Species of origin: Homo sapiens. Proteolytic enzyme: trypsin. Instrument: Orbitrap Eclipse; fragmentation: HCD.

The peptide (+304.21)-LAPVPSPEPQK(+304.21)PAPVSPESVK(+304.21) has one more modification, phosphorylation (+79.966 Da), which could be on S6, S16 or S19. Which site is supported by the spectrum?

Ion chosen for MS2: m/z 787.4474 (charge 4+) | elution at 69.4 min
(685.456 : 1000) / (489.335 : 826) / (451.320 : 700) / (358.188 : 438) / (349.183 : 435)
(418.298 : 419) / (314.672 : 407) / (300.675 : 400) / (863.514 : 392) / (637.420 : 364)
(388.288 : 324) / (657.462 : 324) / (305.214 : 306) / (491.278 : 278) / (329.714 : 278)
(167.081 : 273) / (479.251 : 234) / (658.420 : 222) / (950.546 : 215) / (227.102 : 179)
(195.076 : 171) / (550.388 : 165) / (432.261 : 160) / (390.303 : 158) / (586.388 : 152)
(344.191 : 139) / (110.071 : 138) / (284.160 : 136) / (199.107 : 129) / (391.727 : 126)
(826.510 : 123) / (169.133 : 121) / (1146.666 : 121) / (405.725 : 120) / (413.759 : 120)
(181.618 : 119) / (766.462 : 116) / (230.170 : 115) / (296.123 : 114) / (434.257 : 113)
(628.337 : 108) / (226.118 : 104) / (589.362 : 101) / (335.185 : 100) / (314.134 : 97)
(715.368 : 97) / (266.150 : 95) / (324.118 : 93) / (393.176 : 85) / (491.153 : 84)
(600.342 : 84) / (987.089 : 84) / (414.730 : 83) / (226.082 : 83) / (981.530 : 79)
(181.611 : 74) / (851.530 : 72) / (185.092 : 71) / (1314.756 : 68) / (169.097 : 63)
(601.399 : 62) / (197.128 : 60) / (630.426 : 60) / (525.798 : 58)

The location is S6: (+304.21)-LAPVPS(+79.97)PEPQK(+304.21)PAPVSPESVK(+304.21). S6 fits y6 at 950.546, y8 at 1146.666 and y10 at 1314.756; the alternative, S16, fails to. It is S6, and not S19, that fits y3 at 637.420, y5 at 863.514 and y6 at 950.546.

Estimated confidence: very strong, 99%
Labelled peaks: 685.456 b4, 489.335 b2, 451.320 y1, 418.298 b1, 863.514 y5, 637.420 y3, 657.462 a4, 305.214 intact tag, 658.420 internal-PQK(+304.21), 950.546 y6, 550.388 y2, 432.261 y5++, 390.303 a1, 586.388 b3, 284.160 internal-PVS, 826.510 internal-PQK(+304.21)PA, 1146.666 y8, 766.462 y4, 296.123 internal-SPE-H2O, 314.134 internal-SPE, 266.150 internal-PAP, 491.153 internal-PS(+79.97)PE, 851.530 b6-H3PO4, 1314.756 y10, 601.399 internal-K(+304.21)PA